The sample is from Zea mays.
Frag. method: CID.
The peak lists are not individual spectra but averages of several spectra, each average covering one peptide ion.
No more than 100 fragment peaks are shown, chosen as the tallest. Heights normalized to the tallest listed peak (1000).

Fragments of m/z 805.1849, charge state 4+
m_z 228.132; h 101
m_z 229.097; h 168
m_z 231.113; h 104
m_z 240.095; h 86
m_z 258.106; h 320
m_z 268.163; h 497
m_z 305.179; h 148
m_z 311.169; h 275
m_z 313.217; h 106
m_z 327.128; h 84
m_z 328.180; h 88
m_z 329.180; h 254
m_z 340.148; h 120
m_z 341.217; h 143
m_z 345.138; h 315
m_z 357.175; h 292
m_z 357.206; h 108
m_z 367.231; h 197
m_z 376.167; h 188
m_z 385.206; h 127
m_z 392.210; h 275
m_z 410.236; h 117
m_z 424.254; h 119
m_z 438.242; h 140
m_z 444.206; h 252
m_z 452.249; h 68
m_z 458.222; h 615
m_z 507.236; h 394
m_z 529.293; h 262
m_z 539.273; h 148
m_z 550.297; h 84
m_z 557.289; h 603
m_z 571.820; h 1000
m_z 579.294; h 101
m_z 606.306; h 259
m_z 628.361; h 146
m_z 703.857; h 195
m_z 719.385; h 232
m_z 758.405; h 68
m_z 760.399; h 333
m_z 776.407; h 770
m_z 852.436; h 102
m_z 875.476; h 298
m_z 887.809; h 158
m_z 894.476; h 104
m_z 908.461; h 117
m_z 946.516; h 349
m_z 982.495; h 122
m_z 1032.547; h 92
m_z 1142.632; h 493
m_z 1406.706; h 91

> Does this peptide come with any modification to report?
No.

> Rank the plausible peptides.
LSQEVPPTPGQPVKEPMFIPVAVGLVDSTGK
Est. probability: 0.99

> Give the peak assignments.
571.820 y12²⁺ | 776.407 y8 | 458.222 b4 | 557.289 b5 | 268.163 int(PVA) | 1142.632 y12 | 507.236 y5 | 946.516 y10 | 258.106 int(QE) | 345.138 int(SQE) | 875.476 y9 | 357.175 int(QEV) | 311.169 b3-H2O | 392.210 y4 | 529.293 a5 | 606.306 y6 | 329.180 b3 | 444.206 int(SQEV) | 719.385 y7 | 367.231 int(PVAV) | 376.167 int(PMF) | 229.097 int(PM) | 887.809 y26³⁺ | 539.273 b5-H2O | 305.179 y3 | 628.361 y13²⁺ | 341.217 int(AVGL) | 438.242 y9²⁺ | 385.206 int(GLVD) | 424.254 int(PVAVG) | 908.461 b17²⁺ | 357.206 int(VKE) | 852.436 b8 | 228.132 int(AVG) | 328.180 int(LVD) | 240.095 int(QE-H2O) | 327.128 int(SQE-H2O) | 758.405 y8-H2O

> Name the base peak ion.
The identity of the m/z 571.820 peak is y12²⁺: the last 12 residues (PVAVGLVDSTGK), charge 2+.

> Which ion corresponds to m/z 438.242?
The signal at m/z 438.242 is annotated y9²⁺: the last 9 residues (VGLVDSTGK), charge 2+.

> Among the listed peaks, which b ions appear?
b3, b4, b5, b8 and b17.

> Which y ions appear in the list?
y3, y4, y5, y6, y7, y8, y9, y10, y12, y13 and y26.